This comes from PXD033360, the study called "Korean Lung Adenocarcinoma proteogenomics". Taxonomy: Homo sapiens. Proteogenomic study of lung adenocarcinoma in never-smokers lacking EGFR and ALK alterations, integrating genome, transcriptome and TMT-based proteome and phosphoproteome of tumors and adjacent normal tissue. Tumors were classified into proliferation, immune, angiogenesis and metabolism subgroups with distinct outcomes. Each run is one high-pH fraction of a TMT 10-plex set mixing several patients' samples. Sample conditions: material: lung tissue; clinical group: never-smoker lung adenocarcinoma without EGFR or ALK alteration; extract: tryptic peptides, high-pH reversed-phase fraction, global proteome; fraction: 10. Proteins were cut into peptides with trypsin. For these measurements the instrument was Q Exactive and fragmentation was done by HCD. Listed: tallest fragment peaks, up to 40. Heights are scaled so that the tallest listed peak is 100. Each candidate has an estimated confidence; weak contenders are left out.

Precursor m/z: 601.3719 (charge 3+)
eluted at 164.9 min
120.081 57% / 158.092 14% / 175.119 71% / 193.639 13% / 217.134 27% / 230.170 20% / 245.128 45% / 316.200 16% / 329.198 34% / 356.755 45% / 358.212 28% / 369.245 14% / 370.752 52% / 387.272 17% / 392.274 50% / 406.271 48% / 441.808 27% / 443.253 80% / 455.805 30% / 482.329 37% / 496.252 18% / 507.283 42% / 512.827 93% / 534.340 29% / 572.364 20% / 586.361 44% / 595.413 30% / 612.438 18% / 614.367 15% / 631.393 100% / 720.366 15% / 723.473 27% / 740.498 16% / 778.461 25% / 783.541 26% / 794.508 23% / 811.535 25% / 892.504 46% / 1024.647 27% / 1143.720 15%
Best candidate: (+229.16)-RILQAVNFPFLVR - confident
Formula: C83[13C]4H141N22[15N]O18 | Error: +0.5 ppm | Backbone bonds with an ion: 10 of 12 | Protein: cAMP-dependent protein kinase catalytic subunit beta (PRKACB, P22694) | Species: Homo sapiens | Neutral mass: 1801.094 Da
Ions assigned: y(5) at 631.393; b(7)^2 at 512.827; y(1) at 175.119; immonium F at 120.081; b(4)^2 at 370.752; b(5)^2 at 406.271; y(7) at 892.504; int. FP at 245.128; b(8)^2 at 586.361; b(2)-NH3 at 482.329; b(6)^2 at 455.805; b(3)-NH3 at 595.413; y(4) at 534.340; int. PFL at 358.212; b(4)-NH3 at 723.473; b(7) at 1024.647; int. FP-CO at 217.134; a(5) at 783.541; y(6) at 778.461; b(5) at 811.535; b(5)-NH3 at 794.508; cleaved tag at 230.170; b(3) at 612.438; y(3) at 387.272; y(5)^2 at 316.200; b(4) at 740.498; y(5)-NH3 at 614.367; y(1)-NH3 at 158.092; b(1)^2 at 193.639